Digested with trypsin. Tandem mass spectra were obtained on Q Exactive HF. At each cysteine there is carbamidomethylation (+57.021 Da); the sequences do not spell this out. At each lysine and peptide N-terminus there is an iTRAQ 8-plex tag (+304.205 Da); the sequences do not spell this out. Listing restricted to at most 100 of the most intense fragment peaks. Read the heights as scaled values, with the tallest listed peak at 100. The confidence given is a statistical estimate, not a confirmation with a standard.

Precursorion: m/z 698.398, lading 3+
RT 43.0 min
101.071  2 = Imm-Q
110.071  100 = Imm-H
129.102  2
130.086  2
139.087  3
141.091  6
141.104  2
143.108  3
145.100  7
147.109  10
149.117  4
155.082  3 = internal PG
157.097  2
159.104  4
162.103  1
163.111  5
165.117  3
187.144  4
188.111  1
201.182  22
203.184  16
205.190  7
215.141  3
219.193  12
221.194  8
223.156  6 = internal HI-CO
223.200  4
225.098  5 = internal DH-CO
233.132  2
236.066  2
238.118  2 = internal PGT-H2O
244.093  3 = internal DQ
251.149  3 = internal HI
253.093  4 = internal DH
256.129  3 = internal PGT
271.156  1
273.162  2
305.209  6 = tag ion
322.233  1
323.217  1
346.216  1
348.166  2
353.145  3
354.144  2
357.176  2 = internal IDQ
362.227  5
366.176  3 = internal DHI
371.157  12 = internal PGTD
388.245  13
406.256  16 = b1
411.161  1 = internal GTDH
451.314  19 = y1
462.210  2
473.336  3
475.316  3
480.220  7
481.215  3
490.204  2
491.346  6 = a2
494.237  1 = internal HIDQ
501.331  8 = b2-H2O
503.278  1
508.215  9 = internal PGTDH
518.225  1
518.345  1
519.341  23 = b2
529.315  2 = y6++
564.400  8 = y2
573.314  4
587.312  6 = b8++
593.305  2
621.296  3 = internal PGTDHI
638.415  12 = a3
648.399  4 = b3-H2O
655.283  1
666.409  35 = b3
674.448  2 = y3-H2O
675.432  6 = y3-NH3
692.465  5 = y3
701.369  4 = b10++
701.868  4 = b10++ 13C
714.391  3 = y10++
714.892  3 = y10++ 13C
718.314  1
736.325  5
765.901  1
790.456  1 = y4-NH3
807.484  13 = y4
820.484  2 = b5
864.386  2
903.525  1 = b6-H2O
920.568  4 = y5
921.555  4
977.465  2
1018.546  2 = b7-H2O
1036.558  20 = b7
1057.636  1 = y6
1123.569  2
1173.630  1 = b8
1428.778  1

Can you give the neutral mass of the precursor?
2092.172 Da, where the mass equals 3 times (m/z − 1.00728).

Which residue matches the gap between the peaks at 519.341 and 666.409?
With a residue mass of 147.068, phenylalanine (F) matches the gap of 147.068.

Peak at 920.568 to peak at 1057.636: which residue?
The spacing of 137.068 matches histidine (H), whose residue mass is 137.059.

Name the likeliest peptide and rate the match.
  TLFPGTDHIDQLK (almost certain, 99%)

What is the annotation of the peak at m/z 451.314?
You are looking at y1 at m/z 451.314, which corresponds to the last residue (K), charge 1+.

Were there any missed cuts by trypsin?
It has none.